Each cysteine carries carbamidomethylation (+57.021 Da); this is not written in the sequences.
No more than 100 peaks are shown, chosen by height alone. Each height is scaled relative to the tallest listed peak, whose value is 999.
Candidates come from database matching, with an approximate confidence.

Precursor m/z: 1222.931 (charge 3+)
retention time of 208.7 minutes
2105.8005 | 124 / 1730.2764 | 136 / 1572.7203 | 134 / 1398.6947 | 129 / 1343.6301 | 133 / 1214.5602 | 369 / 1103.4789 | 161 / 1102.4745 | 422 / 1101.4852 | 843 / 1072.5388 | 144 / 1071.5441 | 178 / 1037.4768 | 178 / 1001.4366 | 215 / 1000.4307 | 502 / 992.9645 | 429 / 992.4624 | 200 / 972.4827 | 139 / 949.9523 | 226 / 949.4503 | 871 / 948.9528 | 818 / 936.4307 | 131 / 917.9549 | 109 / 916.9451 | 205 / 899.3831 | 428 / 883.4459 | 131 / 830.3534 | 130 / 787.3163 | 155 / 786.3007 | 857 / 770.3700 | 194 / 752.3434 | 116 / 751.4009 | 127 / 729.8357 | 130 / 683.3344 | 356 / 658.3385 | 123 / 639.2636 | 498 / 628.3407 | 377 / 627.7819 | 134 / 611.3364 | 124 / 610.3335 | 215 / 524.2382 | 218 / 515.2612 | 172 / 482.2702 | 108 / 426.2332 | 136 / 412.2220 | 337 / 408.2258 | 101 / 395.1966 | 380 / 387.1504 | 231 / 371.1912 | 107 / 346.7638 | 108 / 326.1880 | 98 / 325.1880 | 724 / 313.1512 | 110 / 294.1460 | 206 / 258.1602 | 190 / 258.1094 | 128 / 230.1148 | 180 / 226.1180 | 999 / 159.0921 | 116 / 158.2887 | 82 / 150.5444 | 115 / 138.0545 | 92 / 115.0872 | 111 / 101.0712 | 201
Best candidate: WVQTLSEQVQEELLSPQVTQELTTLM[Oxidation]DETM[Oxidation]K, probability 0.99
Chemical formula: C157H256N38O58S2 | Share of listed intensity explained: 80% | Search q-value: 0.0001 | Measured neutral mass: 3665.771 Da
Peak labels:
imm Q: 101.0712
imm W: 159.0921
PQ internal: 226.1180
QT internal: 230.1148
EQ internal: 258.1094
a2: 258.1602
y2: 294.1460
SPQ internal: 313.1512
PQV internal: 325.1880
PQV internal 13C: 326.1880
QEL internal: 371.1912
QEE internal: 387.1504
y3: 395.1966
SPQV internal: 412.2220
LSPQ internal: 426.2332
b4: 515.2612
y4: 524.2382
b5-H2O: 610.3335
b5-H2O 13C: 611.3364
b5: 628.3407
y5: 639.2636
PQVTQE internal: 683.3344
y6: 786.3007
y7: 899.3831
y16-CH4SO++: 916.9451
y8-CH4SO: 936.4307
y16++: 948.9528
y16++ 13C: 949.4503
y16++ 13C2: 949.9523
b8: 972.4827
y17++: 992.4624
y17++ 13C: 992.9645
y8: 1000.4307
y8 13C: 1001.4366
y9-CH4SO: 1037.4768
b9: 1071.5441
b9 13C: 1072.5388
y9: 1101.4852
y10: 1214.5602
y13: 1572.7203

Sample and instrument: Taxonomy: Macaca mulatta. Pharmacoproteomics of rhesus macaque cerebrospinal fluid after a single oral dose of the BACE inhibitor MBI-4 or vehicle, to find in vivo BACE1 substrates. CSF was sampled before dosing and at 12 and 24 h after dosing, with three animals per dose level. The sample: material: cerebrospinal fluid. Proteins were cut into peptides with trypsin. Acquired on Q Exactive with HCD.